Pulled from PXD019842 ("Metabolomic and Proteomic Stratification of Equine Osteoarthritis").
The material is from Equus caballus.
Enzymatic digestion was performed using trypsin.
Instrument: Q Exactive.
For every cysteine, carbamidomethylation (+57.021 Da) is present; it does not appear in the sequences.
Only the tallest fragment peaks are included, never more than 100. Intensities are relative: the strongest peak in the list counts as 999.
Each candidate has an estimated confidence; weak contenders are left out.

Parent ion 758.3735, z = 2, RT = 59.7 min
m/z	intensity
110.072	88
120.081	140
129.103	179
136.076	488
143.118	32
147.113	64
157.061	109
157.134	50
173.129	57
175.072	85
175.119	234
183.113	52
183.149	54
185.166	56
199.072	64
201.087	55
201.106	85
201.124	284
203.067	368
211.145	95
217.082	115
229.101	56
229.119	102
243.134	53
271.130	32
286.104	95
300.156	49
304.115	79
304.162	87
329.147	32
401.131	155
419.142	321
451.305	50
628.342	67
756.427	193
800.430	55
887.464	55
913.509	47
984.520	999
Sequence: SDTDIPMPLIEER
Probability correct: 99%
Modifications: none
Elemental formula: C64H106N16O24S
Intensity explained: 68%
Cleavages seen: 8 of 12
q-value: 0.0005
Observed mass: 1514.732 Da
Peaks accounted for:
175.072 → a2
175.119 → y1
183.149 → internal IP-CO
199.072 → internal DT-H2O
201.106 → internal PM-CO
201.124 → internal DI-CO
203.067 → b2
211.145 → internal IP
217.082 → internal DT
229.101 → internal PM
229.119 → internal DI
243.134 → internal IE
286.104 → b3-H2O
304.115 → b3
304.162 → y2
401.131 → b4-H2O
419.142 → b4
756.427 → y6
887.464 → y7
984.520 → y8